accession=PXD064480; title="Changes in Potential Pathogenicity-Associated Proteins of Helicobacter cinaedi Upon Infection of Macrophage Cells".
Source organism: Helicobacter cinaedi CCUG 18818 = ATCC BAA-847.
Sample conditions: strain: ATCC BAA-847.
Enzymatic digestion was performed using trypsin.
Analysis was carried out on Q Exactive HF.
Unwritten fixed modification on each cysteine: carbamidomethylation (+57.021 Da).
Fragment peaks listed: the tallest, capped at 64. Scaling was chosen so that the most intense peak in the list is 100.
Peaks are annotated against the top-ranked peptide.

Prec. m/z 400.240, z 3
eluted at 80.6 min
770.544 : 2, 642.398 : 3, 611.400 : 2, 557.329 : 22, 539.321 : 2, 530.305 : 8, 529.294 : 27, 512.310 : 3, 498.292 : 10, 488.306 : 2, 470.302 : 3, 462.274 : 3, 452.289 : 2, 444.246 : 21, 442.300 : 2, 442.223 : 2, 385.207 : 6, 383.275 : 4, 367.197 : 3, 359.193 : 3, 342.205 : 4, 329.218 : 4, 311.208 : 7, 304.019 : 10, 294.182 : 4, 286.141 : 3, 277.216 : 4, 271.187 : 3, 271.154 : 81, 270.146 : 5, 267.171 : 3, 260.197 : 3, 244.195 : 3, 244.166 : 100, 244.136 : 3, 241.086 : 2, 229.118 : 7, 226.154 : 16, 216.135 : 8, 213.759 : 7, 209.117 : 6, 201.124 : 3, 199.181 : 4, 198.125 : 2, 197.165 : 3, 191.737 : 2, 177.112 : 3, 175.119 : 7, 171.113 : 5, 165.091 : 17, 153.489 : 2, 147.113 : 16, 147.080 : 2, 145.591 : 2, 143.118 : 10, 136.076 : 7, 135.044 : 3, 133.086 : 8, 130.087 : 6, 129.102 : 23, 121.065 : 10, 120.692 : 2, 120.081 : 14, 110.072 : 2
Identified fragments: {"147.113": "y1 +K", "244.166": "y2 +P", "359.193": "y3 +D", "529.294": "y5 +GI", "216.135": "b2 +SK", "329.218": "b3 +L", "444.246": "b4 +D", "557.329": "b5 +L", "129.102": "y1-H2O", "130.087": "y1-NH3", "226.154": "y2-H2O", "198.125": "b2-H2O", "311.208": "b3-H2O", "539.321": "b5-H2O", "286.141": "internal GID", "342.205": "internal LDL"}
Best match: SKLDLLGIDPK - 0.99
PTMs: none
Molecular formula: C54H95N13O17
Theoretical neutral mass: 1197.6969 Da
Backbone bonds with an ion: 8 of 10
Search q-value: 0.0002
Source protein: Cobalt-zinc-cadmium resistance protein (czcB, A0AAI8QG27)
Protein positions: 156-166
Measured neutral mass: 1197.698 Da
Residues the ladder does not order: S1-K2, G7-I8